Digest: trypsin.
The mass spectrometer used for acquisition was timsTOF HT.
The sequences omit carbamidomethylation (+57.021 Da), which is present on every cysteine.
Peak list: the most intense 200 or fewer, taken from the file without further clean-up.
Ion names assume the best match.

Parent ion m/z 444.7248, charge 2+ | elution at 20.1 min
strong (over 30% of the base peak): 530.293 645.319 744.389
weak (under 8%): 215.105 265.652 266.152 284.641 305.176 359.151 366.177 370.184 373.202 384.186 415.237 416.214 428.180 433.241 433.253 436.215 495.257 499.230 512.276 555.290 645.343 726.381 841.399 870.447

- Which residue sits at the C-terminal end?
  Lysine, written K.

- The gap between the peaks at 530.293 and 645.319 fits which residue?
  The difference is 115.026, which corresponds to aspartate (D), residue mass 115.027.

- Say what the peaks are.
  y4 433.241, y5 +P 530.293, y5 2+ 265.652, y6 +D 645.319, y7 +V 744.389, y8 2+ +S 416.214, y7-H2O 726.381, precursor-NH3 2+ 436.215, PQSA internal 384.186, DPQS internal 428.180

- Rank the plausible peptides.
  GSVDPQSAK, probability 99%

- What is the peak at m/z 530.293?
  The ion y5 accounts for m/z 530.293: the last 5 residues (PQSAK), charge 1+.